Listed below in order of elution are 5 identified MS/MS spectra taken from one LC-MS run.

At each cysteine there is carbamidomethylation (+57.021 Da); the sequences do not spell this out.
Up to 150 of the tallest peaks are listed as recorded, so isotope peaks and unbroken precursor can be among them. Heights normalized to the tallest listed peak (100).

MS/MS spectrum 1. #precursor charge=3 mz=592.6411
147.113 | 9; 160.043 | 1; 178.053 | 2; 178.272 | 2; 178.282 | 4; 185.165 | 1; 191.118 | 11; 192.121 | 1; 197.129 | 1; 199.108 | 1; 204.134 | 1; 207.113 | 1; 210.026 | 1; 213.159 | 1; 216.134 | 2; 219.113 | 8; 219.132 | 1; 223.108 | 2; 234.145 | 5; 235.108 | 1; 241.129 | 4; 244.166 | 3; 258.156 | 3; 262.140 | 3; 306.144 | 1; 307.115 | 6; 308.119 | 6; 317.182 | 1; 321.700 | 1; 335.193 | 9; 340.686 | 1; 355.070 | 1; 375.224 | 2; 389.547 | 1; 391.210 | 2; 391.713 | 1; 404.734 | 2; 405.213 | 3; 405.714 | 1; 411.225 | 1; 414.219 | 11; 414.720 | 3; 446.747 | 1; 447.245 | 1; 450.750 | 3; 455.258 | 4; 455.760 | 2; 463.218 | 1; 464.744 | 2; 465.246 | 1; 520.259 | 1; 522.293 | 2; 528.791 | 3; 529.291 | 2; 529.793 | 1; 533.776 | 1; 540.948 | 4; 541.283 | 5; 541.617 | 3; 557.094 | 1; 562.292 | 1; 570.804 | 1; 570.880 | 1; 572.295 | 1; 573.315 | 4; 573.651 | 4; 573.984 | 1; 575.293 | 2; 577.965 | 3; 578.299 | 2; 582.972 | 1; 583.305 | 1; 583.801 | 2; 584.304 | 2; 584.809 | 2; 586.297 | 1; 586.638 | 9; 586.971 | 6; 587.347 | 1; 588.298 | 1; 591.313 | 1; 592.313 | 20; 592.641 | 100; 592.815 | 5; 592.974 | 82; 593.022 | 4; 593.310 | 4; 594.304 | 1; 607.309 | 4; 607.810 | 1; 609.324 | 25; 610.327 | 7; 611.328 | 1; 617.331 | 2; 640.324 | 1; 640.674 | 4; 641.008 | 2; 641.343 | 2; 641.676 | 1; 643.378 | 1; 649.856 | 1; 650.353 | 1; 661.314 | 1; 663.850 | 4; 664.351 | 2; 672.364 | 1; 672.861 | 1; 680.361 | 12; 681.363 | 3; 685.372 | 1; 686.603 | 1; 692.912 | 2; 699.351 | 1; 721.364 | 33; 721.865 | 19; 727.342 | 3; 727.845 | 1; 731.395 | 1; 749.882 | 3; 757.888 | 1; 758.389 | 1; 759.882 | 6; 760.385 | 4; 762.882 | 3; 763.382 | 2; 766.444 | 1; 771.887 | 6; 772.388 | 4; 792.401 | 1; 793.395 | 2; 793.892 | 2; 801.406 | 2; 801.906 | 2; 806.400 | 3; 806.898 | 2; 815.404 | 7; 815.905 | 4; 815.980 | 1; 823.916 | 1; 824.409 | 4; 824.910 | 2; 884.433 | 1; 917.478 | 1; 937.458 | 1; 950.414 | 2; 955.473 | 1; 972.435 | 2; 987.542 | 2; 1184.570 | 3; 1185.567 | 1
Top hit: TRPFYRASSFLDTSK
ID confidence: 99%
Also possible: nothing close
Monoisotopic mass: 1774.9002 Da | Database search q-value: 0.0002 | Protein match: DmX-like protein 1 (DMXL1, Q9Y485) | Taxon: Homo sapiens | Neutral mass: 1774.901 Da
Peak identities:
ion	m/z
y1	147.113
y2-H2O	216.134
y2	234.145
b2-NH3	241.129
b2	258.156
y3-H2O	317.182
y3	335.193
int(YRA)	391.210
b6(2+)	411.225
b7(2+)	446.747
b7(2+) iso1	447.245
int(SFLD)	463.218
b9(2+)	533.776
precursor-H2O(3+)	586.638
precursor-H2O(3+) iso1	586.971
precursor(3+)	592.641
precursor(3+) iso1	592.974
precursor(3+) iso2	593.310
b10(2+)	607.309
b10(2+) iso1	607.810
b11(2+)	663.850
b11(2+) iso1	664.351
b12(2+)	721.364
b12(2+) iso1	721.865
y13(2+)	759.882
y13(2+) iso1	760.385
b13-H2O(2+)	762.882
b13-H2O(2+) iso1	763.382
b13(2+)	771.887
b13(2+) iso1	772.388
b14-H2O(2+)	806.400
b14-H2O(2+) iso1	806.898
b14(2+)	815.404
b14(2+) iso1	815.905
y8	884.433
y9-H2O	937.458
y9	955.473

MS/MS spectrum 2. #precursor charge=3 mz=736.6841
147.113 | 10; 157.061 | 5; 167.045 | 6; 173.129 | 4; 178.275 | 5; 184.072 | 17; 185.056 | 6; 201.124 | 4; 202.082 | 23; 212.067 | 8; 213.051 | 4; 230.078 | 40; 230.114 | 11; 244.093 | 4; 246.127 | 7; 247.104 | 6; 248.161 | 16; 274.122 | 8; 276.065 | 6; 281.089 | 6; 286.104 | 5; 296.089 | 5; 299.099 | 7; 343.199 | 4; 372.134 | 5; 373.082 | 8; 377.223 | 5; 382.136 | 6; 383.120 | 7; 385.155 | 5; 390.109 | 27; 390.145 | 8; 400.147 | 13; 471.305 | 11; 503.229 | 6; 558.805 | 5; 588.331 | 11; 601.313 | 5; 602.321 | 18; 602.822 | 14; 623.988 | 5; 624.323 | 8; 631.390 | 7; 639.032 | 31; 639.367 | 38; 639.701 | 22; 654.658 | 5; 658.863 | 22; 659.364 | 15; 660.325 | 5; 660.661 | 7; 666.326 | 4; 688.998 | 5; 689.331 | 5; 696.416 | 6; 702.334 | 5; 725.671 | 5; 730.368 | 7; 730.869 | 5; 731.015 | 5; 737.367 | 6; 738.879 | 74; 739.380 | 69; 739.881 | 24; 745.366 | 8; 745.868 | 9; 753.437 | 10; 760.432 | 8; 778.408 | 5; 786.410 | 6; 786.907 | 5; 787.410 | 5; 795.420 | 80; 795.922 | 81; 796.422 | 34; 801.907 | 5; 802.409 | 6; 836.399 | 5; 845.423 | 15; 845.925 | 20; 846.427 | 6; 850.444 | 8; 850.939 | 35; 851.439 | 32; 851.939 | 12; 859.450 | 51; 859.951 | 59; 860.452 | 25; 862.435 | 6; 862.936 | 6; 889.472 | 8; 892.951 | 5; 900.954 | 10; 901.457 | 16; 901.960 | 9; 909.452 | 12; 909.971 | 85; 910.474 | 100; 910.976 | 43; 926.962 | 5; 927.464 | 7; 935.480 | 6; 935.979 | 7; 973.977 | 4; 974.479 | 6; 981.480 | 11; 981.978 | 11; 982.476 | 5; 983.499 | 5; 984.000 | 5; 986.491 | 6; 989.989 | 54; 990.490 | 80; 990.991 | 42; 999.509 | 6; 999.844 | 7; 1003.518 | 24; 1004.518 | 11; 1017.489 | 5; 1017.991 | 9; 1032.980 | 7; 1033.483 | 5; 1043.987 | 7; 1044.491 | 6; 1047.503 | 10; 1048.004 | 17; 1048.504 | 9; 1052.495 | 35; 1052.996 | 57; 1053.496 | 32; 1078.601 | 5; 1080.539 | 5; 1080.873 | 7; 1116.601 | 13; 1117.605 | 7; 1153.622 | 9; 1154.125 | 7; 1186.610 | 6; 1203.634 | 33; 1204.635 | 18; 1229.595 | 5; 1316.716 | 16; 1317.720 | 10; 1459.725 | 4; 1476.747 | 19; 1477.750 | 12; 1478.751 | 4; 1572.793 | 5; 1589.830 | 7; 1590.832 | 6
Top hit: NDCTQLCLSLNEERNLTK
ID confidence: 99%
Also possible: nothing close
Monoisotopic mass: 2207.0311 Da | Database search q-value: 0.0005 | Protein match: Leucine zipper protein 1 (LUZP1, Q86V48) | Taxon: Homo sapiens | Neutral mass: 2207.030 Da
Peak identities:
ion	m/z
y1	147.113
int(LS-CO)	173.129
int(LS)	201.124
a2	202.082
b2-H2O	212.067
b2-NH3	213.051
b2	230.078
int(TQ)	230.114
int(NE)	244.093
int(LC-CO)	246.127
y2	248.161
int(LC)	274.122
int(DC)	276.065
int(TQL)	343.199
int(CTQ-H2O)	372.134
b3-NH3	373.082
b3	390.109
int(CTQ)	390.145
int(CTQL)	503.229
y9(2+)	558.805
y10(2+)	602.321
y10(2+) iso1	602.822
y5	631.390
y11(2+)	658.863
y11(2+) iso1	659.364
y16(3+)	660.325
y16(3+) iso1	660.661
y12-NH3(2+)	730.368
y12-NH3(2+) iso1	730.869
precursor-NH3(3+)	731.015
y12(2+)	738.879
y12(2+) iso1	739.380
y12(2+) iso2	739.881
y6	760.432
y13-H2O(2+)	786.410
y13-H2O(2+) iso1	786.907
y13-H2O(2+) iso2	787.410
y13(2+)	795.420
y13(2+) iso1	795.922
y13(2+) iso2	796.422
y14-H2O(2+)	850.444
y14-NH3(2+)	850.939
y14-NH3(2+) iso1	851.439
y14-NH3(2+) iso2	851.939
y14(2+)	859.450
y14(2+) iso1	859.951
y14(2+) iso2	860.452
y7	889.472
y15-NH3(2+)	901.457
y15-NH3(2+) iso1	901.960
y15(2+)	909.971
y15(2+) iso1	910.474
y15(2+) iso2	910.976
y16-NH3(2+)	981.480
y16-NH3(2+) iso1	981.978
y16-NH3(2+) iso2	982.476
y8-NH3	986.491
y16(2+)	989.989
y16(2+) iso1	990.490
y16(2+) iso2	990.991
y8	1003.518
y8 iso1	1004.518
y17(2+)	1047.503
y17(2+) iso1	1048.004
y17(2+) iso2	1048.504
y9	1116.601
y9 iso1	1117.605
y10-NH3	1186.610
y10	1203.634
y10 iso1	1204.635
y11	1316.716
y11 iso1	1317.720
y12-NH3	1459.725
y12	1476.747
y12 iso1	1477.750
y12 iso2	1478.751
y13-NH3	1572.793
y13	1589.830
y13 iso1	1590.832

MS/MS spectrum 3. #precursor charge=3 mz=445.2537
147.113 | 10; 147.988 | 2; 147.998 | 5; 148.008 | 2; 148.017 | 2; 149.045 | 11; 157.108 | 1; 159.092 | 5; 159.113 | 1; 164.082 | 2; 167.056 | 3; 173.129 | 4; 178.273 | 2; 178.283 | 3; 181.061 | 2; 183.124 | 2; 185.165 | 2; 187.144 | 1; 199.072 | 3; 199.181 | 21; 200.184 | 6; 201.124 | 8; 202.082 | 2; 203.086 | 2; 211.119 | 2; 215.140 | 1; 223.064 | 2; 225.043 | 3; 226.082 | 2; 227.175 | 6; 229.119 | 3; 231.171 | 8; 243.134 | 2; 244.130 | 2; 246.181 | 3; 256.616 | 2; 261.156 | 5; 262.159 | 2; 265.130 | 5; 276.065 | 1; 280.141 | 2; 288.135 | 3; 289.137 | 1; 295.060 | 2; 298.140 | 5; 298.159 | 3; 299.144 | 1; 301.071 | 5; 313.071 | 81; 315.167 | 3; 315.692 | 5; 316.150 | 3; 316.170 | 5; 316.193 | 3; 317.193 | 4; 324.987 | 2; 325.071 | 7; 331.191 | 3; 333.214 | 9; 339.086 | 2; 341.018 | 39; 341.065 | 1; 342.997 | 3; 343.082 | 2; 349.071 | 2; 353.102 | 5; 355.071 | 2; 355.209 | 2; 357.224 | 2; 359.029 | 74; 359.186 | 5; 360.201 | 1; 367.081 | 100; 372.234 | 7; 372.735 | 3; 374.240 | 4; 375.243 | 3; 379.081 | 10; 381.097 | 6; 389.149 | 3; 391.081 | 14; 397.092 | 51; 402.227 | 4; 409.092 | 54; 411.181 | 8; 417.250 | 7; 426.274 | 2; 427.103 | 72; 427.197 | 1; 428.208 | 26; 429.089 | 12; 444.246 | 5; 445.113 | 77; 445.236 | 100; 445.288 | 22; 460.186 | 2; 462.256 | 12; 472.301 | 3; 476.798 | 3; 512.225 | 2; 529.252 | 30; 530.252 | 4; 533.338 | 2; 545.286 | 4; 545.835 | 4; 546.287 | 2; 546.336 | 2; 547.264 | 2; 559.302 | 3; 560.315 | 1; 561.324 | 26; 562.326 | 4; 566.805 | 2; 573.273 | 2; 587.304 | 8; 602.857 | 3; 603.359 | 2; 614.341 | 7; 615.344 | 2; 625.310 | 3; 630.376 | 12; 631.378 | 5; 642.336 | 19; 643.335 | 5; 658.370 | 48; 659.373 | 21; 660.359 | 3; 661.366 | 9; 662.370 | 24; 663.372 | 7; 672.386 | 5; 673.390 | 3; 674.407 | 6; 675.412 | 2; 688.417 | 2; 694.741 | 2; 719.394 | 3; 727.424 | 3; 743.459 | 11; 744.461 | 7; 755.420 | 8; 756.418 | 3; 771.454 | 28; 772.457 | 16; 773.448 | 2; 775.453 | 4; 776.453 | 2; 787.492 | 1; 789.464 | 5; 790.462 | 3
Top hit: ENFRILVESVK
ID confidence: 90%
Also possible: nothing close
Monoisotopic mass: 1332.7402 Da | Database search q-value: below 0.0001 | Protein match: Pleckstrin homology domain-containing family A member 7 (PLEKHA7, Q6IQ23) | Taxon: Homo sapiens | Neutral mass: 1332.739 Da
Peak identities:
ion	m/z
y1	147.113
b2-H2O	226.082
y2	246.181
b4-H2O(2+)	265.130
y3	333.214
y4-H2O	444.246
y4	462.256
y8(2+)	472.301
b4-H2O	529.252
b4-H2O iso1	530.252
y9(2+)	545.835
y9(2+) iso1	546.336
b4	547.264
y5	561.324
y5 iso1	562.326
y10(2+)	602.857
y10(2+) iso1	603.359
b5-H2O	642.336
b5-H2O iso1	643.335
y6	674.407
y6 iso1	675.412
b6-H2O	755.420
b6-H2O iso1	756.418
y7	787.492
Likely interfering peptide: ICDIAINWAGGLHHAK (4+), giving y3 355.209, b3 389.149, b5 573.273, y6 662.370, y7 719.394

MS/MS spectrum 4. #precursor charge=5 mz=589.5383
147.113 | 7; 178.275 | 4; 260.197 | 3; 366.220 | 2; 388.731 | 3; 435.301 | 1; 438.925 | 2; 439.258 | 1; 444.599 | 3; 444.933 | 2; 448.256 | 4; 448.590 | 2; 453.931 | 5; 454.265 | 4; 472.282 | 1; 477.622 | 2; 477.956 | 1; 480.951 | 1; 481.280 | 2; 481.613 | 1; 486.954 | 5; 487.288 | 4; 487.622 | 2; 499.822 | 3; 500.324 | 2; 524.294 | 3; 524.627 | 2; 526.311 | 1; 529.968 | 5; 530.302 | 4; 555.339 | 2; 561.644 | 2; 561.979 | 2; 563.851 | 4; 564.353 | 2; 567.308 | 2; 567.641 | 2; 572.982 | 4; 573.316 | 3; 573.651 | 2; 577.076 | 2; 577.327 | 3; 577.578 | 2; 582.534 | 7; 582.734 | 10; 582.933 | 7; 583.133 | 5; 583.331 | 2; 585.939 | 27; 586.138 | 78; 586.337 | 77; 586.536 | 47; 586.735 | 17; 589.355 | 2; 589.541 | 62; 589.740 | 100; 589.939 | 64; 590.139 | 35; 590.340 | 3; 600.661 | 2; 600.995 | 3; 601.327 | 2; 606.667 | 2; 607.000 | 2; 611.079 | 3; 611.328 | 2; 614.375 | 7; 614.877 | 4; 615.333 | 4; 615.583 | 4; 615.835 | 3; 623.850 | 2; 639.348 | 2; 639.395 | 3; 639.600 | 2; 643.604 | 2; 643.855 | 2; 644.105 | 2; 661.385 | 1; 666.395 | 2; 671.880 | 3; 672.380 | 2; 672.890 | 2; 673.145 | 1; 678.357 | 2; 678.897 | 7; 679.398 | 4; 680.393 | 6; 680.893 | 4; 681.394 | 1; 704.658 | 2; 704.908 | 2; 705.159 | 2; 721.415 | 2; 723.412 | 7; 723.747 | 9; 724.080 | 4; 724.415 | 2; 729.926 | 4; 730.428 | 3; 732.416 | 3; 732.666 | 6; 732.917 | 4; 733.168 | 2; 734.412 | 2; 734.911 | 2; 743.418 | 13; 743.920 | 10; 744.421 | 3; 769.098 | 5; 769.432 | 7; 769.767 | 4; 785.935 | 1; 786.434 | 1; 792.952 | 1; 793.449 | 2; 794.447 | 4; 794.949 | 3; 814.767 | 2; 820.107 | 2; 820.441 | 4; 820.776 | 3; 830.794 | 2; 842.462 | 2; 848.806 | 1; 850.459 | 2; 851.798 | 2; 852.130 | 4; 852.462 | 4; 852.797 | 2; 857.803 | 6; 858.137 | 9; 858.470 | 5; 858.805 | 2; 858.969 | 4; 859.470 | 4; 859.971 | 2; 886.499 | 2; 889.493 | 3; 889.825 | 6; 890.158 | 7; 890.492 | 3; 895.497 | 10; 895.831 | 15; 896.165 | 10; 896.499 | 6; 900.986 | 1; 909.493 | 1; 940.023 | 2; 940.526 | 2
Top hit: QQRILHWRQLVEETQEQVRLLIK
ID confidence: 99%
Also possible: nothing close
Monoisotopic mass: 2942.6566 Da | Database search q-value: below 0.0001 | Protein match: HAUS augmin-like complex subunit 5 (HAUS5, O94927) | Taxon: Homo sapiens | Neutral mass: 2942.655 Da
Peak identities:
ion	m/z
y1	147.113
y2	260.197
b6(2+)	388.731
y7(2+)	435.301
b10(3+)	453.931
b10(3+) iso1	454.265
b11(3+)	486.954
b11(3+) iso1	487.288
b11(3+) iso2	487.622
y8(2+)	499.822
y8(2+) iso1	500.324
b4	526.311
b12(3+)	529.968
b12(3+) iso1	530.302
y9-NH3(2+)	555.339
y9(2+)	563.851
y9(2+) iso1	564.353
b13(3+)	572.982
b13(3+) iso1	573.316
b13(3+) iso2	573.651
precursor-H2O(5+)	585.939
precursor-NH3(5+)	586.138
precursor-NH3(5+) iso1	586.337
precursor-NH3(5+) iso2	586.536
precursor-NH3(5+) iso3	586.735
precursor(5+)	589.541
precursor(5+) iso1	589.740
precursor(5+) iso2	589.939
precursor(5+) iso3	590.139
b14(3+)	606.667
b14(3+) iso1	607.000
y10(2+)	614.375
y10(2+) iso1	614.877
b9-NH3(2+)	615.333
b9-NH3(2+) iso1	615.835
b9(2+)	623.850
b5	639.395
y16(3+)	661.385
b10-NH3(2+)	671.880
b10-NH3(2+) iso1	672.380
y11(2+)	678.897
y11(2+) iso1	679.398
b10(2+)	680.393
b10(2+) iso1	680.893
b10(2+) iso2	681.394
b11-NH3(2+)	721.415
y17(3+)	723.412
y17(3+) iso1	723.747
y17(3+) iso2	724.080
y17(3+) iso3	724.415
b11(2+)	729.926
b11(2+) iso1	730.428
y12-H2O(2+)	734.412
y12-H2O(2+) iso1	734.911
y12(2+)	743.418
y12(2+) iso1	743.920
y12(2+) iso2	744.421
y18(3+)	769.098
y18(3+) iso1	769.432
y18(3+) iso2	769.767
b12-NH3(2+)	785.935
b12-NH3(2+) iso1	786.434
y13(2+)	792.952
y13(2+) iso1	793.449
b12(2+)	794.447
b12(2+) iso1	794.949
b19(3+)	820.107
b19(3+) iso1	820.441
b19(3+) iso2	820.776
b13-NH3(2+)	850.459
b20(3+)	857.803
b20(3+) iso1	858.137
b20(3+) iso2	858.470
b20(3+) iso3	858.805
b21(3+)	895.497
b21(3+) iso1	895.831
b21(3+) iso2	896.165
b21(3+) iso3	896.499
b14-NH3(2+)	900.986
b14(2+)	909.493

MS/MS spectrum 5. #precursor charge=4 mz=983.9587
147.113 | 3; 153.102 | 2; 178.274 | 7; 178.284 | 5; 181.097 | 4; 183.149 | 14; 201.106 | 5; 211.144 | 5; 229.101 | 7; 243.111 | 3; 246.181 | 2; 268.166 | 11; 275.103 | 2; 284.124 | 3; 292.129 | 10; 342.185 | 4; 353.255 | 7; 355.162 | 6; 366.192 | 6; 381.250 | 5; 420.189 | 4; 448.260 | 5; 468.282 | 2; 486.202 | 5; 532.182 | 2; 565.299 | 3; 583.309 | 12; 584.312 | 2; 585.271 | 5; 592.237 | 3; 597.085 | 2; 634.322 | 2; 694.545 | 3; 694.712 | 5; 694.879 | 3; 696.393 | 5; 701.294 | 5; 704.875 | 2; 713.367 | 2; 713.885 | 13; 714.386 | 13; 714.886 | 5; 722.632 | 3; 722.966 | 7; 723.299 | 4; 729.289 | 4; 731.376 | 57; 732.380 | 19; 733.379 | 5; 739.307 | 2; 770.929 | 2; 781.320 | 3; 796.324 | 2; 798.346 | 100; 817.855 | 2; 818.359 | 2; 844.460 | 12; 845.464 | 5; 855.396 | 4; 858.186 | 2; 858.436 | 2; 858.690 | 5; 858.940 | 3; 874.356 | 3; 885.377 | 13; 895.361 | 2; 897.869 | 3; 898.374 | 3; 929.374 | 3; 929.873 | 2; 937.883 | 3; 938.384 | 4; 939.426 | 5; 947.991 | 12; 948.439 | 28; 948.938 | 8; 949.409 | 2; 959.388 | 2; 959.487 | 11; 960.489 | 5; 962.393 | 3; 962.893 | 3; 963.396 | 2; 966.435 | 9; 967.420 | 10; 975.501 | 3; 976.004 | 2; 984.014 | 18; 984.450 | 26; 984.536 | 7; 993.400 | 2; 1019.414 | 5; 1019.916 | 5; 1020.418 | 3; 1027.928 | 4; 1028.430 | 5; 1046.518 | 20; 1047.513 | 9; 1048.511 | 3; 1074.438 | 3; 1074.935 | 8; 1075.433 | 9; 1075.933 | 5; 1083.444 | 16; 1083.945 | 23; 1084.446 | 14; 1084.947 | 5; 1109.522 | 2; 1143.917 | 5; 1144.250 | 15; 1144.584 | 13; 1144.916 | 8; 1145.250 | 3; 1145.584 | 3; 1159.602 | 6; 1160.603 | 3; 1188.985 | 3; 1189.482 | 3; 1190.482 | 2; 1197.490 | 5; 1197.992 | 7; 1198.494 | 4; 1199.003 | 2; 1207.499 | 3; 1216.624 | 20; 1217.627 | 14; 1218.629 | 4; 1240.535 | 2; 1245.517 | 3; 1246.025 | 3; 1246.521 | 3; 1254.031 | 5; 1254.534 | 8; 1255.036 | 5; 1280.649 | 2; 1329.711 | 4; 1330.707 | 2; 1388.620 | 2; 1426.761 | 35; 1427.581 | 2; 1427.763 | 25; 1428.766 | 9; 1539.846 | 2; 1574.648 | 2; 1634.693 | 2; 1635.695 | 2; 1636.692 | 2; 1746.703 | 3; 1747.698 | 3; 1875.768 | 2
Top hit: YQQGDFGYCPRVYCENQPMLPIGLSDIPGEAMVK
ID confidence: 99%
Also possible: nothing close
Monoisotopic mass: 3931.8042 Da | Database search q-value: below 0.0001 | Neutral mass: 3931.806 Da
Peak identities:
ion	m/z
y1	147.113
y2	246.181
int(PIG)	268.166
b2-NH3	275.103
int(PGE)	284.124
b2	292.129
int(PML)	342.185
int(PGEA)	355.162
y7(2+)	366.192
int(LPIG)	381.250
b3	420.189
y4	448.260
int(PIGLS)	468.282
int(PGEAM)	486.202
int(CENQ)	532.182
int(PIGLSD)	583.309
int(PIGLSD) iso1	584.312
int(PGEAMV)	585.271
b5	592.237
y6	634.322
y14-H2O(2+)	704.875
y7-H2O	713.367
y14(2+)	713.885
y14(2+) iso1	714.386
y14(2+) iso2	714.886
y7	731.376
y7 iso1	732.380
y7 iso2	733.379
b6	739.307
b7	796.324
b13(2+)	817.855
b13(2+) iso1	818.359
y8	844.460
y8 iso1	845.464
b14(2+)	897.869
b14(2+) iso1	898.374
b8	959.388
y9	959.487
y9 iso1	960.489
b15(2+)	962.393
b15(2+) iso1	962.893
b15(2+) iso2	963.396
b16(2+)	1019.414
b16(2+) iso1	1019.916
b16(2+) iso2	1020.418
y10	1046.518
y10 iso1	1047.513
y10 iso2	1048.511
b17-H2O(2+)	1074.438
b17-NH3(2+)	1074.935
b17-NH3(2+) iso1	1075.433
b17-NH3(2+) iso2	1075.933
b17(2+)	1083.444
b17(2+) iso1	1083.945
b17(2+) iso2	1084.446
b17(2+) iso3	1084.947
y11	1159.602
y11 iso1	1160.603
b19-NH3(2+)	1188.985
b19-NH3(2+) iso1	1189.482
b19(2+)	1197.490
b19(2+) iso1	1197.992
b19(2+) iso2	1198.494
b19(2+) iso3	1199.003
y12	1216.624
y12 iso1	1217.627
y12 iso2	1218.629
b20-NH3(2+)	1245.517
b20-NH3(2+) iso1	1246.025
b20-NH3(2+) iso2	1246.521
b20(2+)	1254.031
b20(2+) iso1	1254.534
b20(2+) iso2	1255.036
y13	1329.711
y13 iso1	1330.707
y14	1426.761
y14 iso1	1427.763
y14 iso2	1428.766
y15	1539.846
b13	1634.693
b13 iso1	1635.695
b13 iso2	1636.692

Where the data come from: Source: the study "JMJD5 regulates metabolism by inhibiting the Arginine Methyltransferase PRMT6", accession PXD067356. Species listed for the study: Homo sapiens and Mus musculus. The sample: genotype: JMJD5 catalytically dead mutant. The proteins were cleaved with trypsin. Spectra from Orbitrap Fusion Lumos, fragmentation method HCD.